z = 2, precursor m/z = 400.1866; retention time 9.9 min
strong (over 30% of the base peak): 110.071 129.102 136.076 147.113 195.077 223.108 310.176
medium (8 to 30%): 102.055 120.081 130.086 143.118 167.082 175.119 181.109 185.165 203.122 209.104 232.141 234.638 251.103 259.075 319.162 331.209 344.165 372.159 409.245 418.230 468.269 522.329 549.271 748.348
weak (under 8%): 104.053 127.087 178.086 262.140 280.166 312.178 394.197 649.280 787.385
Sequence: SYMVGDK
Posterior probability: 99%
Not ruled out: n/a
Modified residues: none
Chemical formula: C34H54N8O12S
Monoisotopic mass: 798.3582 Da
Mass error: +0.6 ppm
Matched intensity: 40%
Bonds covered: 5 of 6
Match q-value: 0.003
Observed mass: 798.359 Da
Peptide ends: one end was not made by the enzyme
Order taken from the database: S1-Y2
Ion assignments: 147.11 -> y1+; 262.14 -> y2+; 319.16 -> y3+; 418.23 -> y4+; 549.27 -> y5+; 251.10 -> b2+; 129.10 -> y1-H2O+; 130.09 -> y1-NH3+; 223.11 -> a2+; 104.05 -> immonium M; 136.08 -> immonium Y

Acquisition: Peptides were generated by digestion with trypsin. The method of fragmentation was HCD.